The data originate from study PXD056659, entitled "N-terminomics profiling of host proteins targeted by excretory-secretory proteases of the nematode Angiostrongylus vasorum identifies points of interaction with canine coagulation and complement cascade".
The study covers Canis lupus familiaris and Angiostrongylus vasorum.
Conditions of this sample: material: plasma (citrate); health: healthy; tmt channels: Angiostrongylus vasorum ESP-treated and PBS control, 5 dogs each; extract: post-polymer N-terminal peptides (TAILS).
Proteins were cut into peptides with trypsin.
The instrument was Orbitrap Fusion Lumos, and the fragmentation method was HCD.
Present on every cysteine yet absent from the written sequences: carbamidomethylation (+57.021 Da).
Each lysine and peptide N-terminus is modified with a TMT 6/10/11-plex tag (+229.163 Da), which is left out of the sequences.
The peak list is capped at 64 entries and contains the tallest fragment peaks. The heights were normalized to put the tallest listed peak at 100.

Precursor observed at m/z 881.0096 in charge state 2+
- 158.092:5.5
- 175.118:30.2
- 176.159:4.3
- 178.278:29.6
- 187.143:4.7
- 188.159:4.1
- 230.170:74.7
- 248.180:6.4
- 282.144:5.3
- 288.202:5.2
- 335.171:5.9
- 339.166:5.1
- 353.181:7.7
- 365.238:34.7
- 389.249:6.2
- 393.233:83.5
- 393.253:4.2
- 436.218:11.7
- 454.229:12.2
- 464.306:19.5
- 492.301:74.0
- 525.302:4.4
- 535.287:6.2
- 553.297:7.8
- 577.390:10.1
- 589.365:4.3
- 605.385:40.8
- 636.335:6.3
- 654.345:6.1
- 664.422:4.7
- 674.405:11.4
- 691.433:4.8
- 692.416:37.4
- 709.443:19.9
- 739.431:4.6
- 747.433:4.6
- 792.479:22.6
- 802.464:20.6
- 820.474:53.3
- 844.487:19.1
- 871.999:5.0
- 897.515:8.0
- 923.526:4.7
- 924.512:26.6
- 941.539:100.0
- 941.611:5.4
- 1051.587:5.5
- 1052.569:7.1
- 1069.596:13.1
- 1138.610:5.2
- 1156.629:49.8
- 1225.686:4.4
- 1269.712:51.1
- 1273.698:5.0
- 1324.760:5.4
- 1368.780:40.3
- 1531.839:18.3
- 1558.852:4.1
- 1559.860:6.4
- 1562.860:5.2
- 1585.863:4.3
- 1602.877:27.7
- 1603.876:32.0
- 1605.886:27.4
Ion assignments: 175.118 = y1 +R, 288.202 = y2 +L, 389.249 = y3 +T, 589.365 = y5 +TV, 747.433 = y7 +SA, 844.487 = y8 +P, 941.539 = y9 +P, 1069.596 = y10 +Q, 1156.629 = y11 +S, 1269.712 = y12 +L, 1368.780 = y13 +V, 393.233 = b1 +Y, 492.301 = b2 +V, 605.385 = b3 +L, 692.416 = b4 +S, 820.474 = b5 +Q, 1273.698 = b10, 158.092 = y1-NH3, 923.526 = y9-H2O, 924.512 = y9-NH3, 1051.587 = y10-H2O, 1052.569 = y10-NH3, 1138.610 = y11-H2O, 674.405 = b4-H2O, 802.464 = b5-H2O, 365.238 = a1, 464.306 = a2, 577.390 = a3, 664.422 = a4, 792.479 = a5, 871.999 = precursor-H2O++, 282.144 = internal PPS, 353.181 = internal PPSA, 454.229 = internal PPSAT, 553.297 = internal PPSATV, 230.170 = tag ion
Match: YVLSQPPSATVTLR (99%)
PTMs: only the fixed ones
Calculated monoisotopic mass: 1760.0035 Da
Matched intensity: 77%
Bond coverage: 12 of 13
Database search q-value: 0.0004
Termini: one end was not made by the enzyme